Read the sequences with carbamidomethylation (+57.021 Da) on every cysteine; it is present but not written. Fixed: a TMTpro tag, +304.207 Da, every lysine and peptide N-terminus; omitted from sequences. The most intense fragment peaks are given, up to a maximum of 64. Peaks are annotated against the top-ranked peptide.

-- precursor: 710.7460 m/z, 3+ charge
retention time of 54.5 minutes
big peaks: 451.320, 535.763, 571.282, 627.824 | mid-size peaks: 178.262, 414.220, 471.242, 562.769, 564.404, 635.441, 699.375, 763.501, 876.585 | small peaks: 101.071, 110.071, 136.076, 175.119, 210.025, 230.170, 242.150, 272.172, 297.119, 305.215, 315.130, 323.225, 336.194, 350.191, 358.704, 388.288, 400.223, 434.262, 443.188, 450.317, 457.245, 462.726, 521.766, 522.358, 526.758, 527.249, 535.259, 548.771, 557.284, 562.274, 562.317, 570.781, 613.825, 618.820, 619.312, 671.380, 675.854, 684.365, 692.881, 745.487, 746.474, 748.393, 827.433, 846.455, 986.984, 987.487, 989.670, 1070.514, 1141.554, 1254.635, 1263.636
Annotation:
m/z 451.320: y1 +K
m/z 564.404: y2 +I
m/z 635.441: y3 +A
m/z 763.501: y4 +Q
m/z 876.585: y5 +L
m/z 989.670: y6 +L
m/z 434.262: b1 +E
m/z 562.317: b2 +Q
m/z 699.375: b3 +H
m/z 350.191: b3^2+
m/z 827.433: b4 +Q
m/z 414.220: b4^2+
m/z 471.242: b5^2+ +N
m/z 1070.514: b6 +E
m/z 535.763: b6^2+
m/z 1141.554: b7 +A
m/z 571.282: b7^2+
m/z 1254.635: b8 +L
m/z 627.824: b8^2+
m/z 684.365: b9^2+ +L
m/z 748.393: b10^2+ +Q
m/z 745.487: y4-H2O
m/z 746.474: y4-NH3
m/z 462.726: b5-NH3^2+
m/z 526.758: b6-H2O^2+
m/z 527.249: b6-NH3^2+
m/z 562.274: b7-H2O^2+
m/z 562.769: b7-NH3^2+
m/z 618.820: b8-H2O^2+
m/z 619.312: b8-NH3^2+
m/z 675.854: b9-NH3^2+
m/z 671.380: a3
m/z 242.150: int LQ
m/z 297.119: int NEA-H2O
m/z 315.130: int NEA
m/z 443.188: int QNEA
m/z 101.071: immonium Q
m/z 110.071: immonium H
m/z 305.215: cleaved tag
Proposed peptide: EQHQNEALLQAIK, probability 99%
Precursor error: +3.4 ppm
Matched intensity: 82%
Bond coverage: 12 of 12
Observed mass: 2129.216 Da
Order not fixed by the main ion series: none

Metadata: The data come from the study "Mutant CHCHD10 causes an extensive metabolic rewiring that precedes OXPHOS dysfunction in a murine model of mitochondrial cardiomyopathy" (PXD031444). Sample source (organism): Mus musculus. Sample conditions: material: heart. The proteins underwent trypsin digestion. The spectra come from Orbitrap Fusion Lumos, and fragmentation was by HCD.